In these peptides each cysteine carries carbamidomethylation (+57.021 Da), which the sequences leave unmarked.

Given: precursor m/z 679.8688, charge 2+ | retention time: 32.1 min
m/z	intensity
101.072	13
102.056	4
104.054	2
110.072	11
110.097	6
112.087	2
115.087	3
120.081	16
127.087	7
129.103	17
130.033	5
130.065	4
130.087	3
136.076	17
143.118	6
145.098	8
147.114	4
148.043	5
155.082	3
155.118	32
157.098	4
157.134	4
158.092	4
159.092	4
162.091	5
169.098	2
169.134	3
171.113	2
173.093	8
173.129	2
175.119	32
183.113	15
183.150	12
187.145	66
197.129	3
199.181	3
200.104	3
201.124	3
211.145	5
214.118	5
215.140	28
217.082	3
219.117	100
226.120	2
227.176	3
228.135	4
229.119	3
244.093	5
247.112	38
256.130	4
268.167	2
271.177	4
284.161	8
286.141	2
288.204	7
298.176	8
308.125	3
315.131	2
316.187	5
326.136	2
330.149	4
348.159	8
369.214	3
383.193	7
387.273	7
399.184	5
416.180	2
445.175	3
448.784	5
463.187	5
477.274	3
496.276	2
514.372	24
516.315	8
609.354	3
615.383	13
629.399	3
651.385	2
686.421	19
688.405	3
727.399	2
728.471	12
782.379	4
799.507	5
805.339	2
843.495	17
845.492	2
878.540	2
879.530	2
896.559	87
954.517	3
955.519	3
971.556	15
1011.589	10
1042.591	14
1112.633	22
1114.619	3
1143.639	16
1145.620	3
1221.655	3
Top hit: M[Oxidation]VTDPIGDLLIR
How sure: high, 90%
PTMs: oxidation on M1
Precursor mass error: -3.3 ppm
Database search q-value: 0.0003
Neutral mass: 1357.723 Da
Residues whose order the peaks leave open: M1-V2
Identified fragments: [(104.054, "Imm-M"), (112.087, "Imm-R-NH3"), (143.118, "internal-IG-CO"), (158.092, "y1-NH3"), (171.113, "internal-IG"), (173.129, "internal-VT-CO"), (175.119, "y1"), (183.113, "b2-CH4SO"), (183.150, "internal-PI-CO"), (199.181, "internal-LL-CO"), (201.124, "internal-VT"), (211.145, "internal-PI"), (217.082, "internal-TD"), (219.117, "a2"), (227.176, "internal-LL"), (229.119, "internal-DL"), (247.112, "b2"), (268.167, "internal-PIG"), (271.177, "y2-NH3"), (284.161, "b3-CH4SO"), (286.141, "internal-IGD"), (288.204, "y2"), (330.149, "b3-H2O"), (348.159, "b3"), (383.193, "internal-DPIG"), (445.175, "b4-H2O"), (448.784, "y8 2+"), (463.187, "b4"), (496.276, "internal-PIGDL"), (514.372, "y4"), (629.399, "y5"), (686.421, "y6"), (799.507, "y7"), (878.540, "y8-H2O"), (879.530, "y8-NH3"), (896.559, "y8"), (1011.589, "y9"), (1112.633, "y10")]
Probably co-isolated: TLTAQDIVEVIR (2+, m/z 679.39): b2 215.140, b3 316.187, y3 387.273, y4 516.315, y5 615.383, y6 728.471, y7 843.495, y8 971.556, y9 1042.591, y10 1143.639

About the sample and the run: The biological source of the sample is Nitrospira moscoviensis. Conditions of this sample: strain: M-1; genome: NZ_CP011801.1; material: cells; medium: NOB mineral salts medium with nitrite; setting: membrane bioreactor, steady state; extract: membrane protein fraction (DDM solubilised). The proteins underwent trypsin digestion. Instrument for these spectra: Q Exactive.